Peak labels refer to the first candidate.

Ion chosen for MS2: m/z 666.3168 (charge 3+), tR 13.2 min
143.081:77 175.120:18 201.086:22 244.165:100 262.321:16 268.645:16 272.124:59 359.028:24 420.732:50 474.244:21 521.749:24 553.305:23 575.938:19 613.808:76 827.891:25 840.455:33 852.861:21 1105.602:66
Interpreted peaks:
m/z 244.165: y2 +PK
m/z 840.455: y8
m/z 420.732: y8^2
m/z 1105.602: y11 +PPA
m/z 553.305: y11^2
m/z 827.891: y15^2
m/z 575.938: y16^3 +A
m/z 143.081: b2 +AA
m/z 272.124: b3 +E
m/z 201.086: internal AE
Best candidate: AAEADC(+57.02)HHPPAPQAQTAPK
Posterior probability: 90%
PTMs: carbamidomethylation on C6; Explained intensity: 69%; Cleavages seen: 6 of 18; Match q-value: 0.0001; Species: Myxococcus xanthus; Order taken from the database: D5-H8, P9-A11, P12-A17, P18-K19

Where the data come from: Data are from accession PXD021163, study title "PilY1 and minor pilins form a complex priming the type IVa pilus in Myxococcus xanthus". Organism of origin: Myxococcus xanthus DK 1622. Proteins were subjected to digestion with trypsin. MS used: Q Exactive.